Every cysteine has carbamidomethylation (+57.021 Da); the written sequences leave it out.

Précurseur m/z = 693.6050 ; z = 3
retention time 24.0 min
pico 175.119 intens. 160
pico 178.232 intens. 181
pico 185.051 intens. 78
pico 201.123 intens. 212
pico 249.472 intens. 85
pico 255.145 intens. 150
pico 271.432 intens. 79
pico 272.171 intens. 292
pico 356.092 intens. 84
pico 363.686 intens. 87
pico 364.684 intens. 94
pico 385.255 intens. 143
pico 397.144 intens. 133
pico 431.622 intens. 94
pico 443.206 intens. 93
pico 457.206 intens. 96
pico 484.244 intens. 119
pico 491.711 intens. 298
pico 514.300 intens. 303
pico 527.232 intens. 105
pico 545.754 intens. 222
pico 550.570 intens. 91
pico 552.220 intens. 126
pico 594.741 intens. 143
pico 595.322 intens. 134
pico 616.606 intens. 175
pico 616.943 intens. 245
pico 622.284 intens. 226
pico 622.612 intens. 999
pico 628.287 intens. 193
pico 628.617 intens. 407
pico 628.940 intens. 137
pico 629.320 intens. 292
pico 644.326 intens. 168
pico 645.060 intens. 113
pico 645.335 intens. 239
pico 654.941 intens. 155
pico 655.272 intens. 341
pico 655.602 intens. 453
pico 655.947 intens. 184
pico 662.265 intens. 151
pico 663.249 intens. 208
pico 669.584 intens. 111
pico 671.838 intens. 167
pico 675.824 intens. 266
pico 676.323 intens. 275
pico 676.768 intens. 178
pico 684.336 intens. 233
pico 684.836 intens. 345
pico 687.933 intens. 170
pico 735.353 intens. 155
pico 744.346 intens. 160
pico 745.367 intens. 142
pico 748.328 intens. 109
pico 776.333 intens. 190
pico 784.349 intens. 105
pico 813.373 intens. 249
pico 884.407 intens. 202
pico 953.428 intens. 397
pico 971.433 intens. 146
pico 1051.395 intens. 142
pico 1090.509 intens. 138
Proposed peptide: QGGGDHQIHS[Phospho]AS[Phospho]DDEIPR
Match confidence: secure, 99%
PTMs: phosphorylation on S10 and phosphorylation on S12
Formula: C77H121N27O37P2
Calculated mass: 2077.7892 Da
Error: +1.9 ppm
Matched intensity: 29%
Bonds covered: 7 of 17
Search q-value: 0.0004
Assignments:
mz,ion
175.119,y1
255.145,y2-NH3
272.171,y2
385.255,y3
397.144,b5-H2O
457.206,b9-NH3^2
514.300,y4
552.220,b6
594.741,y10-H3PO4^2
629.320,y5
662.265,b7-H2O
663.249,b7-NH3
676.768,b13-H3PO4^2
687.933,precursor-NH3^3
744.346,y6
776.333,b8-NH3
813.373,y7-H3PO4
884.407,y8-H3PO4
1051.395,y9-H3PO4

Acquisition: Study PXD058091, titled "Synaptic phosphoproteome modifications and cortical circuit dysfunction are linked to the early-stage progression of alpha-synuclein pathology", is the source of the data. The biological material was derived from Mus musculus. Enzyme: trypsin. Mass spectrometer: Orbitrap Fusion Lumos. Fragmentation method: HCD.